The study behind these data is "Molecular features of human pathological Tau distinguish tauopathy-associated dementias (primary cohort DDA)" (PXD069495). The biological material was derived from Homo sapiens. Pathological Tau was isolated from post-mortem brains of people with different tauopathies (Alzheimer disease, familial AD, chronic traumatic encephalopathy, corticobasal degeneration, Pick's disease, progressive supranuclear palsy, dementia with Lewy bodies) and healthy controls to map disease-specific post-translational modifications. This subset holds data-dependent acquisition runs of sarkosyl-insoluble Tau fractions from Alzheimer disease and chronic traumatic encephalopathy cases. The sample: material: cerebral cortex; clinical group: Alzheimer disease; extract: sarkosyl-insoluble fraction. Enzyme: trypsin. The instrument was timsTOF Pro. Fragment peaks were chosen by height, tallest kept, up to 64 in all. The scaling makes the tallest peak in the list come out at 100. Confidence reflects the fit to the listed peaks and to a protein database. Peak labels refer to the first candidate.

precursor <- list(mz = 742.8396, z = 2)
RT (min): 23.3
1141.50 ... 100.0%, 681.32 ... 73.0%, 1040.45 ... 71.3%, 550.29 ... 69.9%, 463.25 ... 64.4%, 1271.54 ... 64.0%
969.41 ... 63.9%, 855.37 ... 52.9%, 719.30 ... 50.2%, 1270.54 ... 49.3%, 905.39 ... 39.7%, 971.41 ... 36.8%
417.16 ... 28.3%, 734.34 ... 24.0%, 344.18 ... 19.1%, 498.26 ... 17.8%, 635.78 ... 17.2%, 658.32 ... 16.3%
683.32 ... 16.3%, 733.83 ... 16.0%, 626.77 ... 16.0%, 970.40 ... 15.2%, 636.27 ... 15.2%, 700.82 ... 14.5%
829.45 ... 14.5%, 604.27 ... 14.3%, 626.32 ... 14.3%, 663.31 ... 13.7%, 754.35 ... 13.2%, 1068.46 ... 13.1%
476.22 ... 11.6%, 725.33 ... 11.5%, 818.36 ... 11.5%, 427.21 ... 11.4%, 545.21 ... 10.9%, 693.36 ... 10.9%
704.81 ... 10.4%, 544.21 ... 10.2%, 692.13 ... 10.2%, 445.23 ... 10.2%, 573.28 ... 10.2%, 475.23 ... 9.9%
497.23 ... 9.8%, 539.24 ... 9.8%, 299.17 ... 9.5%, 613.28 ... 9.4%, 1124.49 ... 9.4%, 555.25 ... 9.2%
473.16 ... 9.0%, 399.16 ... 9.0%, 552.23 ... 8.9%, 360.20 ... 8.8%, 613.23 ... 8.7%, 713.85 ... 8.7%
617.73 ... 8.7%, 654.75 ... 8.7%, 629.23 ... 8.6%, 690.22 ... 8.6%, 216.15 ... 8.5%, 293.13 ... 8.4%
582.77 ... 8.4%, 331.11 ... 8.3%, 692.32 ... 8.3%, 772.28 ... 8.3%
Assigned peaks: 344.18 b3 | 427.21 b4-H2O | 445.23 b4 | 463.25 y4 | 498.26 b5-H2O | 550.29 y5 | 613.28 b6-NH3 | 626.77 y11-H2O++ | 635.78 y11++ | 663.31 y6-H2O | 681.32 y6 | 683.32 y12-H2O++ | 692.32 y12++ | 733.83 parent-H2O++ | 734.34 parent-NH3++ | 855.37 y7 | 969.41 y8 | 1040.45 y9 | 1124.49 y10-NH3 | 1141.50 y10 | 1270.54 y11 | 1271.54 y11 isotope
Assignment: TLETANC[Propionamide]MSSQTK
Confidence: 99%
Modifications: propionamide on C7
Molecular formula: C58H101N17O24S2
Monoisotopic mass: 1483.6647 Da
Error: -0.0 ppm
Matched intensity: 59%
Backbone bonds with an ion: 9 of 12
Protein: Carnitine O-palmitoyltransferase 1, liver isoform (CPT1A, P50416)
Protein's organism: Homo sapiens